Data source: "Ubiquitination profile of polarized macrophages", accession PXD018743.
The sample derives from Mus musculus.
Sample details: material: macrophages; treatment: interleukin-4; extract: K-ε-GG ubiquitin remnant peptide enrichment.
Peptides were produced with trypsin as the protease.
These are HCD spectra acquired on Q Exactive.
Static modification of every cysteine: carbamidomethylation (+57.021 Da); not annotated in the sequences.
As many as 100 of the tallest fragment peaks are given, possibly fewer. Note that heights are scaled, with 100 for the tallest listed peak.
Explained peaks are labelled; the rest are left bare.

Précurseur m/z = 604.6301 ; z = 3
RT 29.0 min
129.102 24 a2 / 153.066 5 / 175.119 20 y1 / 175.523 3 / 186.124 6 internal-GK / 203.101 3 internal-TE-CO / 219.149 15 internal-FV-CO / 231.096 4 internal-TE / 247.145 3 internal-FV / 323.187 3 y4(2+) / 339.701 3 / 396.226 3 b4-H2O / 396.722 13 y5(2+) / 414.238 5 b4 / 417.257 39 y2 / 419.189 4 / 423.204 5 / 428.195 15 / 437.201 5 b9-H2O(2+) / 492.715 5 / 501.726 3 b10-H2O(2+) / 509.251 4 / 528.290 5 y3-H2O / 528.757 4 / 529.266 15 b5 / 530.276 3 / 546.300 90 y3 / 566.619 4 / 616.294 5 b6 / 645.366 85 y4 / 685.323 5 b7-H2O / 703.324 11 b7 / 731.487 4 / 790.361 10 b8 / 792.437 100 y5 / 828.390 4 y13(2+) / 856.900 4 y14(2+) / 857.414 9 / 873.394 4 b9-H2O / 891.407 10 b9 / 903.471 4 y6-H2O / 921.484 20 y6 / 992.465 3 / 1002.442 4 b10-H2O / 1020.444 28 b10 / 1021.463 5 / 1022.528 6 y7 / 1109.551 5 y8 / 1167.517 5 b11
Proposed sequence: VGKEDSSSTEFVEK(gg)R
Estimated confidence: 0.99
Modifications: a diglycine remnant of ubiquitin on K14
Elemental formula: C75H122N22O30
Precursor mass error: -0.7 ppm
Cleavages seen: 13 of 14
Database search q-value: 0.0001
From protein: Sorting nexin-2 (Snx2, Q9CWK8)
Neutral mass: 1810.868 Da